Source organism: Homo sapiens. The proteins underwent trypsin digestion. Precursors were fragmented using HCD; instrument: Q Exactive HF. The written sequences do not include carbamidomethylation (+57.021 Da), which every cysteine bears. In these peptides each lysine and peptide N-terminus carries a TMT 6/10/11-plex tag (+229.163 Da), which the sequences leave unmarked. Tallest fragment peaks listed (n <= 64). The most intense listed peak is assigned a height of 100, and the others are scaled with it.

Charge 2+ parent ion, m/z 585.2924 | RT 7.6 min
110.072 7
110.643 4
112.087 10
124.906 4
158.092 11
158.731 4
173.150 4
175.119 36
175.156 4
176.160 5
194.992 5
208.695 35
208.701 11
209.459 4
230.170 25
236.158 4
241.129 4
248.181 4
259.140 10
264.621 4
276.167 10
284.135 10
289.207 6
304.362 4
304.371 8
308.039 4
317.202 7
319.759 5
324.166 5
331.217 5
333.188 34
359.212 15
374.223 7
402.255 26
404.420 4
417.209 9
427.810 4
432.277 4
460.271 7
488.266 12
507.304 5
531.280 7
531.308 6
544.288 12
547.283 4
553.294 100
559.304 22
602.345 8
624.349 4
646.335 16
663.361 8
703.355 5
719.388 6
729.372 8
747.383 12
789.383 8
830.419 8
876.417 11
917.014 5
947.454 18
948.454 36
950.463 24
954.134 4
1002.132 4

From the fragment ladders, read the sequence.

The precursor m/z of 585.2924 at charge 2+ translates to a neutral mass of 1168.570 Da.

b series, read from the N-terminus, beginning at a proton (1.007):
b1 317.202: +316.195 = S with the terminal +229.16
b2 374.223: +57.021 = G
b3 488.266: +114.043 = N
b4 559.304: +71.038 = A
b5 646.335: +87.031 = S
b6 747.383: +101.048 = T
How far from the last b ion to MH+ minus water? 404.18 = a gap (residues unknown)

Sequence with mass gaps: SGNAST(404.18 Da).

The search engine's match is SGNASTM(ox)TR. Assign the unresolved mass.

M(ox)TR accounts for the 404.18 gap (calc. 404.184).
The peptide's calculated mass is 1168.571 Da.

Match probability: 99%
Assignments:
parent-CH4SO^2 553.29
y1 175.12
intact tag 230.17
b4 559.30
b5 646.34
b6 747.38
b3 488.27
y1-NH3 158.09
y2-NH3 259.14
y2 276.17
imm R-NH3 112.09
b6-H2O 729.37
y8-CH4SO 789.38
b7-CH4SO 830.42
a3 460.27
b1 317.20
b2 374.22
a4 531.31
a6 719.39
a1 289.21
y5-CH4SO 547.28